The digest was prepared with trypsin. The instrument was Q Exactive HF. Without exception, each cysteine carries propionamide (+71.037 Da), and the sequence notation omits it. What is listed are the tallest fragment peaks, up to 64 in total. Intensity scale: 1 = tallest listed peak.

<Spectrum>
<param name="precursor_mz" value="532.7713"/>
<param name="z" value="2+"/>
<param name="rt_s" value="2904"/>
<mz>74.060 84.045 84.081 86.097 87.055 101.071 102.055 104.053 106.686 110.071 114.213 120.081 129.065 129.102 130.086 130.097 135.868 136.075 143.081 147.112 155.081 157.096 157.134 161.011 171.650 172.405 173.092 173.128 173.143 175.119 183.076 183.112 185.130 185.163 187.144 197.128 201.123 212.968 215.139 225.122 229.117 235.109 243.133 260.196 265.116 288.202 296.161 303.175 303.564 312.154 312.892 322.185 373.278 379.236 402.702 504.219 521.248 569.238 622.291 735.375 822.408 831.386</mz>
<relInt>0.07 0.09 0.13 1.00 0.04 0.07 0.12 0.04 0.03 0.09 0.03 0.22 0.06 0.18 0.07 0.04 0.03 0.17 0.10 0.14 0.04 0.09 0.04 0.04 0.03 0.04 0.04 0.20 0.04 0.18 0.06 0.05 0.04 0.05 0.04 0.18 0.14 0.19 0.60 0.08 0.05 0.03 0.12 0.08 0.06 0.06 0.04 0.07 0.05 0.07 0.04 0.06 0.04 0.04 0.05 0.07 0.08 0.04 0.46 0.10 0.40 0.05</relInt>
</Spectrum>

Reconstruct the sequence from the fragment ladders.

Converting the precursor at m/z 532.7713 (2+) to neutral mass gives 1063.528 Da.

Reading from the C-terminal end, the y series starts at water plus a proton (19.018):
y1 175.119: +156.101 = R
y2 303.175: +128.056 = Q
y? 521.248: +218.073 = a gap, perhaps A + M(+15.99), or M + S
y? 622.291: +101.043 = T
y? 735.375: +113.084 = L/I
y? 822.408: +87.033 = S
From the final y ion to the full peptide (MH+): 242.13 = a gap, perhaps E + L/I, or K + N

These steps get as far as [gap 242.13]SLT[gap 218.073]QR, leaving the gaps open. I and L are not distinguished.

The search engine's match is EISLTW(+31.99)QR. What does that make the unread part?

242.13: EI, 242.127 by calculation
218.073: W(+31.99), 218.069 by calculation
Its calculated mass is 1063.530 Da, and the precursor gives 1063.528.

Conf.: probable
Peak identities: 74.060 is Imm-T; 84.045 is Imm-E-H2O; 86.097 is Imm-L/I; 101.071 is Imm-Q; 102.055 is a1; 173.128 is internal-IS-CO; 175.119 is y1; 183.112 is internal-IS-H2O; 201.123 is internal-IS; 215.139 is a2; 225.122 is b2-H2O; 243.133 is b2; 303.175 is y2; 312.154 is b3-H2O; 402.702 is y6-H2O²⁺; 504.219 is y3-NH3; 521.248 is y3; 622.291 is y4; 735.375 is y5; 822.408 is y6